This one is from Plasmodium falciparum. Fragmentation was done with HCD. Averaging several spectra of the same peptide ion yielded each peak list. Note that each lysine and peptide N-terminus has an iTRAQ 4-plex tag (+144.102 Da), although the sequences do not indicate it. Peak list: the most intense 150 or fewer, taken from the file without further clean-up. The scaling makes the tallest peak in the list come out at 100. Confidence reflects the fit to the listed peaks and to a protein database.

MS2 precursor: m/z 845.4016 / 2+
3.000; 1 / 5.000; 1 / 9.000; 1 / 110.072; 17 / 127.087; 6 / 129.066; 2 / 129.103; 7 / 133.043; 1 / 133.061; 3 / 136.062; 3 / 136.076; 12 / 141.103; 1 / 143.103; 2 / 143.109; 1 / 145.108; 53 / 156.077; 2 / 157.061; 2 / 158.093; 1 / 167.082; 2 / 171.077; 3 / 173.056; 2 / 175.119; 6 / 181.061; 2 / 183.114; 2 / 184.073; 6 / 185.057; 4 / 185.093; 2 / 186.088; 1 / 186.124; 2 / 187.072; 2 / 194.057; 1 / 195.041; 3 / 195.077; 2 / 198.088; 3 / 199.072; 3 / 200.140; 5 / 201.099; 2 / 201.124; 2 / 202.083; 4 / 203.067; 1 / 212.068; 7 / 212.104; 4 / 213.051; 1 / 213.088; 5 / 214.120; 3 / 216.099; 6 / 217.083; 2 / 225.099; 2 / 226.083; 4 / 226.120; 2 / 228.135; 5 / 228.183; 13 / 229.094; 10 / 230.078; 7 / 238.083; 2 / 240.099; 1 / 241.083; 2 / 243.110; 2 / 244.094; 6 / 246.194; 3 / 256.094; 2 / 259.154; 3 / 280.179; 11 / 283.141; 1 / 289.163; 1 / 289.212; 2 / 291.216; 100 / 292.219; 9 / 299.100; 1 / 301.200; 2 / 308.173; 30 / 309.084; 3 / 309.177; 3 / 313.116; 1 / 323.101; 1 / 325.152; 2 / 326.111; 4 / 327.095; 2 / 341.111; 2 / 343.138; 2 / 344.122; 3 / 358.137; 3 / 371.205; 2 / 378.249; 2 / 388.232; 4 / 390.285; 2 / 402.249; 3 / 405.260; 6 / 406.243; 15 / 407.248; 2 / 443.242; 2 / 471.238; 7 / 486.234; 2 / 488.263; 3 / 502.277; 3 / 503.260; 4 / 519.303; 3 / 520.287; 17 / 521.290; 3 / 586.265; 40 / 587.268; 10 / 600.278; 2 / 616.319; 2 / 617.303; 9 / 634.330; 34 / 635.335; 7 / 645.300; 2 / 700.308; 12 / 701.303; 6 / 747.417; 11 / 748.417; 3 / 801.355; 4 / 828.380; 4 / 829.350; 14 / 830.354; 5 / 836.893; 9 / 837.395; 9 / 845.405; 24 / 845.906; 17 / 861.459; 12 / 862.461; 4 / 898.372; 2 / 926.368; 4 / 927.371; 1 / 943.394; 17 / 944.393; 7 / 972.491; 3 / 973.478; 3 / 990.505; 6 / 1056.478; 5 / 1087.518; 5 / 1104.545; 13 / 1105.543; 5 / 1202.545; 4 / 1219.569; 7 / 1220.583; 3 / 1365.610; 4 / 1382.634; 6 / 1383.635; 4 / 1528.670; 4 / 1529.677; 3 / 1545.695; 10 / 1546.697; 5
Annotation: y1 at 291.216, y2 at 406.243, y3 at 520.287, y4 at 634.330, y5 at 747.417, y6 at 861.459, y7 at 990.505, y8 at 1104.545, y9 at 1219.569, y10 at 1382.634, b1 at 308.173, b2 at 471.238, b3 at 586.265, b4 at 700.308, b5 at 829.350, b6 at 943.394, b7 at 1056.478, y2-18 at 388.232, y3-18 at 502.277, y3-17 at 503.260, y4-18 at 616.319, y4-17 at 617.303, y7-18 at 972.491, y7-17 at 973.478, y8-17 at 1087.518, y9-17 at 1202.545, y10-17 at 1365.610, b6-17 at 926.368, a1 at 280.179, a2 at 443.242, a5 at 801.355, parent-17(2+) at 836.893, parent(2+) at 845.405, internal NI-28 at 200.140, internal NN-28 at 201.099, internal DN-28 at 202.083, internal NE-28 at 216.099, internal NE-18 at 226.083, internal NI at 228.135, internal NN at 229.094, internal DN at 230.078, internal NE at 244.094, internal NND at 344.122, internal NEN at 358.137, immonium Y at 136.076, whole tag at 145.108, y1 M+1 at 292.219, b1 M+1 at 309.177, y2 M+1 at 407.248, y3 M+1 at 521.290, b3 M+1 at 587.268, y4 M+1 at 635.335, b4 M+1 at 701.303, y5 M+1 at 748.417, b5 M+1 at 830.354, parent-17(2+) M+1 at 837.395, parent(2+) M+1 at 845.906, y6 M+1 at 862.461, b6-17 M+1 at 927.371, b6 M+1 at 944.393, y8 M+1 at 1105.543, y9 M+1 at 1220.583, y10 M+1 at 1383.635
What it could be: {"YYDNENINNDK": "secure"}
Mods: only the fixed ones
Elemental formula: C67[13C]6H108N18[15N]2O26
Share of listed intensity explained: 74%
Bond coverage: 10 of 10